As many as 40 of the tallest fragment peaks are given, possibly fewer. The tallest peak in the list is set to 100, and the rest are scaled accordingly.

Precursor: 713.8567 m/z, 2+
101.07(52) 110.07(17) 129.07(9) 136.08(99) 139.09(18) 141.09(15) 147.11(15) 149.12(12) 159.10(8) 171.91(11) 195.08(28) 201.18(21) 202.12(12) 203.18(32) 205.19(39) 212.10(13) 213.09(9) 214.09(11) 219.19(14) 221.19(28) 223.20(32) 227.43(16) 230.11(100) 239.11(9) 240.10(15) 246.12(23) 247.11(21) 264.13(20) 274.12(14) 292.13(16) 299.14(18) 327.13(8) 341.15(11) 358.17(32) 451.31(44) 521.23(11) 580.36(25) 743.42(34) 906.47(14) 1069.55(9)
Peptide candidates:
  TQQYYYEK[iTRAQ8plex] | almost certain, 99%
PTMs: an iTRAQ 8-plex tag on K8
Elemental formula: C59[13C]7H95N14[15N]O20
Calculated monoisotopic mass: 1425.7083 Da
Mass error: -6.6 ppm
Share of listed intensity explained: 55%
Backbone bonds with an ion: 6 of 7
Neutral mass: 1425.699 Da
Peak labels:
- 230.11: b2
- 136.08: Imm-Y
- 101.07: Imm-Q
- 451.31: y1
- 743.42: y3
- 358.17: b3
- 580.36: y2
- 264.13: internal QY-CO
- 292.13: internal QY
- 906.47: y4
- 212.10: b2-H2O
- 202.12: a2
- 341.15: b3-NH3
- 521.23: b4
- 213.09: b2-NH3
- 1069.55: y5
- 327.13: internal YY

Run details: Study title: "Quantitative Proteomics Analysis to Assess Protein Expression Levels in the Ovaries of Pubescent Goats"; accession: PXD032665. Taxon: Capra hircus. Sample details: strain: Anhui white goat; material: ovary; itraq mix: prepubertal and pubertal ovaries. Digested with trypsin. Data acquired on Q Exactive HF.